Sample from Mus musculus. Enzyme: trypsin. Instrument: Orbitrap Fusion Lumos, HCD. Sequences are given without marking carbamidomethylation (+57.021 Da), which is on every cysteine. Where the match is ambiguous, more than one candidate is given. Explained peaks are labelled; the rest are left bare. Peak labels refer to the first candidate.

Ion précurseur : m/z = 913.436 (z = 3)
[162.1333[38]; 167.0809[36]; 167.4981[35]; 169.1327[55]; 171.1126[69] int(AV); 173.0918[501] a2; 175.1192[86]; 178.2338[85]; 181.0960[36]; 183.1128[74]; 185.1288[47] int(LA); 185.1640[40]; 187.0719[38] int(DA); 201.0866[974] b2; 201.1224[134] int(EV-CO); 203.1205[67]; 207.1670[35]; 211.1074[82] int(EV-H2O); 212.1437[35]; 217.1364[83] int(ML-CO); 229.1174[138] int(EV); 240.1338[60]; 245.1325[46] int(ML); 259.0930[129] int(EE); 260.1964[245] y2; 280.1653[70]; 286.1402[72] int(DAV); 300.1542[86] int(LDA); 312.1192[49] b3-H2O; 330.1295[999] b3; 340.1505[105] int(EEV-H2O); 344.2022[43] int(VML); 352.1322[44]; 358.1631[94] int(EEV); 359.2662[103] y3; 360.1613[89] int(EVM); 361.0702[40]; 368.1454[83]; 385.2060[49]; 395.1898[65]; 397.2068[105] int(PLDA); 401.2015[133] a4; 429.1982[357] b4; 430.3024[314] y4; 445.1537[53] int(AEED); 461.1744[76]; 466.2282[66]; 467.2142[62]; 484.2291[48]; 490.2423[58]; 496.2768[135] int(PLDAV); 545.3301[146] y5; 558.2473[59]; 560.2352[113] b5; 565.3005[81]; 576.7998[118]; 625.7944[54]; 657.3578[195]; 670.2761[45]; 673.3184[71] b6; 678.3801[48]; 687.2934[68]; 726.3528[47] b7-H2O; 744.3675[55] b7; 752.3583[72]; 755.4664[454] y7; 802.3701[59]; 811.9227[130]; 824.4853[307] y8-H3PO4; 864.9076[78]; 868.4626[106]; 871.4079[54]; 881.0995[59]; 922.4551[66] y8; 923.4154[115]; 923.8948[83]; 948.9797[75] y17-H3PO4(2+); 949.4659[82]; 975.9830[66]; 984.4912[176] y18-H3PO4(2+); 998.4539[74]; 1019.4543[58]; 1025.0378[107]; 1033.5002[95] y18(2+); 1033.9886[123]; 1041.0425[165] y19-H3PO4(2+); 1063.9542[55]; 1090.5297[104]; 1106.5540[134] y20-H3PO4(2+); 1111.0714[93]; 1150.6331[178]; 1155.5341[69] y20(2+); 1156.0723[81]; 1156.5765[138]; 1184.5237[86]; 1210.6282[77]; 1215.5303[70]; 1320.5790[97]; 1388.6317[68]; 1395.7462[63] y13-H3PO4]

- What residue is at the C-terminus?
  K (lysine).

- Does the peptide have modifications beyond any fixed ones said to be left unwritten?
  Yes, namely phosphorylation on S17.

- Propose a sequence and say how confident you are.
  AEEVMLAEEDKNAEEKS[Phospho]PLDAVLK (firm, 99%)

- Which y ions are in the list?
  y2, y3, y4, y5, y7, y8, y18 and y20.

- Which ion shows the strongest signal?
  Peak at m/z 330.1295, assigned b3: the first 3 residues (AEE), charge 1+.

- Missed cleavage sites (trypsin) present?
  2 left uncut: after K11 and K16.

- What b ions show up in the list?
  b2, b3, b4, b5, b6 and b7.